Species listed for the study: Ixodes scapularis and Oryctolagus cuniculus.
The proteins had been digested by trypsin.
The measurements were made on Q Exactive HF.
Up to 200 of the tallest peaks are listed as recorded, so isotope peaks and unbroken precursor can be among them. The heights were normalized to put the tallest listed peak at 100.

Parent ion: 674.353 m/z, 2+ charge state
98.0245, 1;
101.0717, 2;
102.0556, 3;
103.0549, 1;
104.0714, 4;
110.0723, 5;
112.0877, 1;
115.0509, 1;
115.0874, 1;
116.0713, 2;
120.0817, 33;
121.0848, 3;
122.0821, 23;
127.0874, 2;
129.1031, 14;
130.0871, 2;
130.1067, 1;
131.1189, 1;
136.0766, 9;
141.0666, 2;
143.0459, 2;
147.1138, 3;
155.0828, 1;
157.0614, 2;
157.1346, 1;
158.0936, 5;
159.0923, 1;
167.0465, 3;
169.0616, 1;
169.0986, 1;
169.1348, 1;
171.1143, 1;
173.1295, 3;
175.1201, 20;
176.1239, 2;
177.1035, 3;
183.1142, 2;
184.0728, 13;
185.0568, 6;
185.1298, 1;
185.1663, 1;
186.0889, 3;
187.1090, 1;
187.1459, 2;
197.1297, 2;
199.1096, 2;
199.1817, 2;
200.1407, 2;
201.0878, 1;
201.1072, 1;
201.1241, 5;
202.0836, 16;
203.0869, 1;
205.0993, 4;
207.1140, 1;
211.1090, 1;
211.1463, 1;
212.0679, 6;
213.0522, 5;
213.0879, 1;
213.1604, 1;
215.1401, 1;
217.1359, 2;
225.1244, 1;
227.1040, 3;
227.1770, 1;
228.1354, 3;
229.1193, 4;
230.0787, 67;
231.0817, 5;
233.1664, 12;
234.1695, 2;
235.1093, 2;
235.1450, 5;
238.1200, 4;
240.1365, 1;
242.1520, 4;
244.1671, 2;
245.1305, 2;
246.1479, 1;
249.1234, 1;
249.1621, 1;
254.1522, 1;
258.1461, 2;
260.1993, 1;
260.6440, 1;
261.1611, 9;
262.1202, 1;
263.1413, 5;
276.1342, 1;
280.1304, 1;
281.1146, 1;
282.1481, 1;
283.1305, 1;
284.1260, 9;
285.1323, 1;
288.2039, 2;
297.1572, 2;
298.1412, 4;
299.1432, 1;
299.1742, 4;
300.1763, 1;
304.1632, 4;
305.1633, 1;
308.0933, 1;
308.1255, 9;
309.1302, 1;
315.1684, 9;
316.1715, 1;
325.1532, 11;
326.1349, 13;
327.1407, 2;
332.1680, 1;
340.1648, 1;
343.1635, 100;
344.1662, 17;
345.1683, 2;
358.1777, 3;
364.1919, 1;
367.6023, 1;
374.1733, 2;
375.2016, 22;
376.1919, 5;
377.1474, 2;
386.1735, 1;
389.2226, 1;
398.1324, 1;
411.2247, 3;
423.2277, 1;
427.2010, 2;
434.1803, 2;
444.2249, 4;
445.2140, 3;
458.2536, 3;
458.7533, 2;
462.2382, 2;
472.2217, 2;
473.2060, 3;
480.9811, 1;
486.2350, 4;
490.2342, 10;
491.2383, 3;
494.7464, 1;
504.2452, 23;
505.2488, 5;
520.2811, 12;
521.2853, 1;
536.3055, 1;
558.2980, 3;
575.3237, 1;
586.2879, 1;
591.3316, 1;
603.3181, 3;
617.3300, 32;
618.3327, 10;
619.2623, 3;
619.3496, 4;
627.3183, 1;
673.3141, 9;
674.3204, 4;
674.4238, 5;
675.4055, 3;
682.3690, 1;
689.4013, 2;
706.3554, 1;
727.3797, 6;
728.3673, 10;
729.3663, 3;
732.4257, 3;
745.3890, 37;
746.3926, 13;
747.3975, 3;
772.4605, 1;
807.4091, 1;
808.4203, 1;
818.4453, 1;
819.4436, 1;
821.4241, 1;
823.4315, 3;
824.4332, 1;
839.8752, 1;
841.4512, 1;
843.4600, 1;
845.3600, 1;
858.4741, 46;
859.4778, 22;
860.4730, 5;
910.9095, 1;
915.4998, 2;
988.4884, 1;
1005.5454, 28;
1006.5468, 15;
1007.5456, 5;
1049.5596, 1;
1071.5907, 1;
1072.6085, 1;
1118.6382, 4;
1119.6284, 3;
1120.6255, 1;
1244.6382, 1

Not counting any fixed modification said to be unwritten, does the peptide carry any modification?
None to report.

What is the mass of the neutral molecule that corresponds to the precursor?
The expression (m/z − 1.00728) × 2 evaluates to 1346.691 Da.

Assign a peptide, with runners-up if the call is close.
{"NDLFLQLEAER": "high"}

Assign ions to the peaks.
101.0717: imm Q, 102.0556: imm E, 112.0877: imm R-NH3, 120.0817: imm F, 121.0848: imm F 13C, 158.0936: y1-NH3, 175.1201: y1, 176.1239: y1 13C, 201.0878: int(EA), 201.1241: int(DL-CO), 202.0836: a2, 203.0869: a2 13C, 212.0679: b2-H2O, 213.0522: b2-NH3, 229.1193: int(DL), 230.0787: b2, 231.0817: b2 13C, 233.1664: int(LF-CO), 234.1695: int(LF-CO) 13C, 242.1520: int(LQ), 261.1611: int(LF), 304.1632: y2, 305.1633: y2 13C, 315.1684: a3, 316.1715: a3 13C, 325.1532: b3-H2O, 326.1349: b3-NH3, 327.1407: b3-NH3 13C, 343.1635: b3, 344.1662: b3 13C, 345.1683: b3 13C2, 358.1777: y3-NH3, 364.1919: y6-H2O++, 375.2016: y3, 376.1919: int(DLF), 389.2226: int(FLQ), 462.2382: a4, 472.2217: b4-H2O, 473.2060: b4-NH3, 486.2350: y4-H2O, 490.2342: b4, 491.2383: b4 13C, 504.2452: y4, 505.2488: y4 13C, 575.3237: a5, 586.2879: b5-NH3, 603.3181: b5, 617.3300: y5, 618.3327: y5 13C, 727.3797: y6-H2O, 728.3673: y6-NH3, 729.3663: y6-NH3 13C, 745.3890: y6, 746.3926: y6 13C, 747.3975: y6 13C2, 841.4512: y7-NH3, 858.4741: y7, 859.4778: y7 13C, 1005.5454: y8, 1006.5468: y8 13C, 1007.5456: y8 13C2, 1118.6382: y9

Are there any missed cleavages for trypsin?
No, none.

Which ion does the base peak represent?
mz=343.1635; ion=b3; description=the first 3 residues (NDL), charge 1+

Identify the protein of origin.
Putative myosin class i heavy chain (A0A4D5S0C3, Ixodes scapularis), residues 880 to 890 (other genes whose proteins hold it: 1).

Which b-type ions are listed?
b2, b3, b4 and b5.